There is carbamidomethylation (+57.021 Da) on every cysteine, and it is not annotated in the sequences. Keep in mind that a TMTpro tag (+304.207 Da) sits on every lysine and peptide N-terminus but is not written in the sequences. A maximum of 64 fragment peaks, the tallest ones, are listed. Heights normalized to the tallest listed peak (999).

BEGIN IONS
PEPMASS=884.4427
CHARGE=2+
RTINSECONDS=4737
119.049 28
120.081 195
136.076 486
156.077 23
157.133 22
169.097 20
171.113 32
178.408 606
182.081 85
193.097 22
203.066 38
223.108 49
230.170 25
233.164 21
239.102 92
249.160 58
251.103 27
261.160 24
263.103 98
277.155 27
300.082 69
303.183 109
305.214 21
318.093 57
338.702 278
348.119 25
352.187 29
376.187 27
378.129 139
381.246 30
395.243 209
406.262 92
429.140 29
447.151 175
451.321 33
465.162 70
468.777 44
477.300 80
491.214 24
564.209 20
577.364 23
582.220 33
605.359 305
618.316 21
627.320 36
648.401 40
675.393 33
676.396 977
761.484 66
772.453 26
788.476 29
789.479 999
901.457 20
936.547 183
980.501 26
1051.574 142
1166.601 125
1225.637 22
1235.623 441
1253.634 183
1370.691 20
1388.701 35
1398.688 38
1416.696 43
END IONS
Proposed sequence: TAQAIFDDSYLGY
ID confidence: very strong, 99%
Chemical formula: C75[13C]7H119N15[15N]2O26
Monoisotopic mass: 1766.8688 Da
Share of listed intensity explained: 74%
Bond coverage: 12 of 12
Protein match: Integrin alpha-V (ITGAV, P06756)
Residues: 242-254
Precursor neutral mass: 1766.871 Da
Ion assignments: 182.081 (y(1)) | 239.102 (y(2)) | 352.187 (y(3)) | 406.262 (b(1)) | 477.300 (b(2)) | 605.359 (b(3)) | 676.396 (b(4)) | 789.479 (b(5)) | 936.547 (b(6)) | 1051.574 (b(7)) | 1166.601 (b(8)) | 1253.634 (b(9)) | 1416.696 (b(10)) | 772.453 (b(5)-17) | 1235.623 (b(9)-18) | 1398.688 (b(10)-18) | 577.364 (a(3)) | 648.401 (a(4)) | 761.484 (a(5)) | 1225.637 (a(9)) | 1388.701 (a(10)) | 171.113 (LG internal) | 203.066 (DS internal) | 223.108 (SY-28 internal) | 233.164 (IF-28 internal) | 249.160 (YL-28 internal) | 251.103 (SY internal) | 261.160 (IF internal) | 263.103 (FD internal) | 277.155 (YL internal) | 300.082 (DDS-18 internal) | 318.093 (DDS internal) | 376.187 (IFD internal) | 378.129 (FDD internal) | 465.162 (FDDS internal) | 491.214 (IFDD internal) | 120.081 (imm(F)) | 136.076 (imm(Y)) | 305.214 (cleaved tag)

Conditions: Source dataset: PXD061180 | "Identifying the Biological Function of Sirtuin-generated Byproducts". The analysed material came from Homo sapiens. Sample details: strain: HCT116; material: cell lysate; extract: soluble fraction after 48-58 °C heat gradient; multiplexed treatments: water control, O-acetyl-ADP-ribose, ADP-ribose, nicotinamide, NAD, AMP (1 mM each). Digestion was done with trypsin. Instrument: Orbitrap Fusion Lumos; fragmentation: HCD.